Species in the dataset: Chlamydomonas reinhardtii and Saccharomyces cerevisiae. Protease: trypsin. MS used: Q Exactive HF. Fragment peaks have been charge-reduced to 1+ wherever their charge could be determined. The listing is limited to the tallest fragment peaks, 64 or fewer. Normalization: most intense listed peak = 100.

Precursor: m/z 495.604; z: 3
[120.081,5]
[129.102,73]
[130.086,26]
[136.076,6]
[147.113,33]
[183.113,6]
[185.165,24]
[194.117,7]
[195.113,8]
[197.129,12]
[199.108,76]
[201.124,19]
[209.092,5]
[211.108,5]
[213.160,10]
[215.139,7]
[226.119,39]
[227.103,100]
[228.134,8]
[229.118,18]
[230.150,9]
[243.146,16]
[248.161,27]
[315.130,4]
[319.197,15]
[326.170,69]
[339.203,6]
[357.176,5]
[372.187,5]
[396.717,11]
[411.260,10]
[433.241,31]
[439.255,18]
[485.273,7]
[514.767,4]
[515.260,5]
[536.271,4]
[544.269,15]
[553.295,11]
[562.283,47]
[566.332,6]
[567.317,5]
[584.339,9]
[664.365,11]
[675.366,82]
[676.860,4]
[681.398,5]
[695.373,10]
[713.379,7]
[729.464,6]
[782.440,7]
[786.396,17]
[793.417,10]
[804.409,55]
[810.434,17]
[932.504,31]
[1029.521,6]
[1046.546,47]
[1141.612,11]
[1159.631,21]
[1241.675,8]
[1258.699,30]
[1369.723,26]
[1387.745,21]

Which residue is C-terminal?
Lysine, i.e. K.

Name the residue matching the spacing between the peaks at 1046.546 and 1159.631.
The gap amounts to 113.085; the matching residue is leucine or isoleucine (L/I) at residue mass 113.084.

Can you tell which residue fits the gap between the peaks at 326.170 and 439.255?
The peaks are 113.085 apart, matching leucine or isoleucine (L/I) with residue mass 113.084.

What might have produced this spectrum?
PEVINKEIENATK
ID confidence: secure

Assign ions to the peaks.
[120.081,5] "?"
[129.102,73] "y1-H2O"
[130.086,26] "y1-NH3"
[136.076,6] "?"
[147.113,33] "y1"
[183.113,6] "?"
[185.165,24] "VI-CO internal"
[194.117,7] "?"
[195.113,8] "?"
[197.129,12] "?"
[199.108,76] "a2"
[201.124,19] "EV-CO internal"
[209.092,5] "b2-H2O"
[211.108,5] "EV-H2O internal"
[213.160,10] "VI internal"
[215.139,7] "?"
[226.119,39] "?"
[227.103,100] "b2"
[228.134,8] "IN internal"
[229.118,18] "EV internal"
[230.150,9] "y2-H2O"
[243.146,16] "NK internal"
[248.161,27] "y2"
[315.130,4] "ENA internal"
[319.197,15] "y3"
[326.170,69] "b3"
[339.203,6] "?"
[357.176,5] "IEN internal"
[372.187,5] "NKE internal"
[396.717,11] "b7-H2O²⁺"
[411.260,10] "a4"
[433.241,31] "y4"
[439.255,18] "b4"
[485.273,7] "INKE internal"
[514.767,4] "y9-H2O²⁺"
[515.260,5] "y9-NH3²⁺"
[536.271,4] "b5-NH3"
[544.269,15] "y5-H2O"
[553.295,11] "b5"
[562.283,47] "y5"
[566.332,6] "?"
[567.317,5] "?"
[584.339,9] "?"
[664.365,11] "b6-NH3"
[675.366,82] "y6"
[676.860,4] "?"
[681.398,5] "b6"
[695.373,10] "?"
[713.379,7] "?"
[729.464,6] "?"
[782.440,7] "a7"
[786.396,17] "y7-H2O"
[793.417,10] "?"
[804.409,55] "y7"
[810.434,17] "b7"
[932.504,31] "y8"
[1029.521,6] "y9-NH3"
[1046.546,47] "y9"
[1141.612,11] "y10-H2O"
[1159.631,21] "y10"
[1241.675,8] "y11-NH3"
[1258.699,30] "y11"
[1369.723,26] "y12-H2O"
[1387.745,21] "y12"

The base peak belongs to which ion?
Identity of m/z 227.103: b2 - the first 2 residues (PE), charge 1+.